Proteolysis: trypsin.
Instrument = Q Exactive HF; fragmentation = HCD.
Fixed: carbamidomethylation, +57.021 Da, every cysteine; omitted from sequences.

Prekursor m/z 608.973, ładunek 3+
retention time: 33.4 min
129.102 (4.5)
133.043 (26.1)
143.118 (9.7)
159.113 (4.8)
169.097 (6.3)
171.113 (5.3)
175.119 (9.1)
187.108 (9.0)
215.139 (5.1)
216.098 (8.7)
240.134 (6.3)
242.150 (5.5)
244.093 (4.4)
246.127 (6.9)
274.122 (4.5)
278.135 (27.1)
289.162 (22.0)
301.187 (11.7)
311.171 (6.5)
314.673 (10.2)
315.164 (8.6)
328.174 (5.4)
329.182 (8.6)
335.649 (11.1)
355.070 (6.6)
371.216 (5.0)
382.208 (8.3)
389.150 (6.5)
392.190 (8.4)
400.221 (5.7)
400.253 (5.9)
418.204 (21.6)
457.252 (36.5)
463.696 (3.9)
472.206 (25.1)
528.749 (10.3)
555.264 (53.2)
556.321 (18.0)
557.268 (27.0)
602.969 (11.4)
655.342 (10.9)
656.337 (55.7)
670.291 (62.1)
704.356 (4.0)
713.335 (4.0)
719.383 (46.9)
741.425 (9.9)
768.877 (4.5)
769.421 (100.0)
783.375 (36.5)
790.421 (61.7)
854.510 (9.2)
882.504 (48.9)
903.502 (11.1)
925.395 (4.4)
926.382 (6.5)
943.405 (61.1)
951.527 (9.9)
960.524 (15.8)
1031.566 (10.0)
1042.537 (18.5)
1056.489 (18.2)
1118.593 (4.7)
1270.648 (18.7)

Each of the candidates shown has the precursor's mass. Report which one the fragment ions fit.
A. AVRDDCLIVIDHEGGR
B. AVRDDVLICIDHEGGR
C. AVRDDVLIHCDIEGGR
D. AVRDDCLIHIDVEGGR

B fits best. Count the b and y ions that match: 15 for A, 22 for B, 14 for C and 7 for D.

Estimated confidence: secure
Assigned peaks: 133.043 imm C(cam), 143.118 a2, 171.113 b2, 175.119 y1, 244.093 int EGG, 246.127 int IC-CO, 274.122 int IC, 278.135 y5 2+, 289.162 y3, 335.649 y6 2+, 389.150 int CID, 392.190 y7 2+, 418.204 y4, 463.696 y8-NH3 2+, 472.206 y8 2+, 528.749 y9 2+, 555.264 y5, 557.268 b5, 602.969 precursor-H2O 3+, 656.337 b6, 670.291 y6, 704.356 b12 2+, 741.425 a7, 768.877 b13 2+, 769.421 b7, 783.375 y7, 854.510 a8, 882.504 b8, 925.395 y8-H2O, 926.382 y8-NH3, 943.405 y8, 1042.537 b9, 1056.489 y9, 1270.648 b11
Another precursor seems to contribute: VSAGLAYVPQGR, 2+, precursor 609.34. Ions: 187.108 b2, 315.164 b4, 457.252 y4, 556.321 y5, 719.383 y6, 790.421 y7, 903.502 y8, 960.524 y9, 1031.566 y10, 1118.593 y11